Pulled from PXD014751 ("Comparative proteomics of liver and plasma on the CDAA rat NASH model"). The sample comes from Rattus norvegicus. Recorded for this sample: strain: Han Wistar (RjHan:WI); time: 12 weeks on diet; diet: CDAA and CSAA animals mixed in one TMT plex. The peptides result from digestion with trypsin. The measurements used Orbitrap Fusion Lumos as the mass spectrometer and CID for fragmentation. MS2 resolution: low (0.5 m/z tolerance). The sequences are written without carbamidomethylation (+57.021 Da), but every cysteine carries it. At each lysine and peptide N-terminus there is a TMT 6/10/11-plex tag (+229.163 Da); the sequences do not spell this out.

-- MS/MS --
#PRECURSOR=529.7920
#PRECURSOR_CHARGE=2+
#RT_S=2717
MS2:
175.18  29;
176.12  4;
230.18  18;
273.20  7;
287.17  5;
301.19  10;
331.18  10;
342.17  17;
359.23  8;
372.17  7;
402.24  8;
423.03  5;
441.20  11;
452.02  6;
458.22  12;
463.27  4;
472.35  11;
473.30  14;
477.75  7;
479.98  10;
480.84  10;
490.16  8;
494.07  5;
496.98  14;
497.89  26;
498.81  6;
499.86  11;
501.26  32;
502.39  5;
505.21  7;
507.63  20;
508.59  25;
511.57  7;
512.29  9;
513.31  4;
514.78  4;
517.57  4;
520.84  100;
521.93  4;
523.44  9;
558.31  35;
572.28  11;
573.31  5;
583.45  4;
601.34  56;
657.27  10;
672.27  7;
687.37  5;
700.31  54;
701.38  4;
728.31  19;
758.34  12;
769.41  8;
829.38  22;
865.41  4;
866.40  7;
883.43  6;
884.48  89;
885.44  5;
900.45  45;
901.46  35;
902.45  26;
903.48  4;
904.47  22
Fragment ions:
mz,ion
175.18,y1 +R
359.23,y3 +PS
558.31,y5 +AQ
687.37,y6 +E
758.34,y7 +A
301.19,b1 +A
372.17,b2 +A
501.26,b3 +E
572.28,b4 +A
700.31,b5 +Q
884.48,b7 +PS
342.17,y3-NH3
866.40,b7-H2O
273.20,a1
473.30,a3
769.41,a6
520.84,precursor-H2O^2+
502.39,b3 13C
573.31,b4 13C
701.38,b5 13C
885.44,b7 13C
Best candidate: AAEAQPSR
Reliability: 0.95
Chemical formula: C41[13C]4H76N13[15N]O15; Theoretical neutral mass: 1057.5719 Da; Precursor error: -2.3 ppm; Source protein: Solute carrier organic anion transporter family member 1B2 (Slco1b2, Q9QZX8); Location: 10-17; Measured neutral mass: 1057.569 Da; Residues whose order the peaks leave open: P6-S7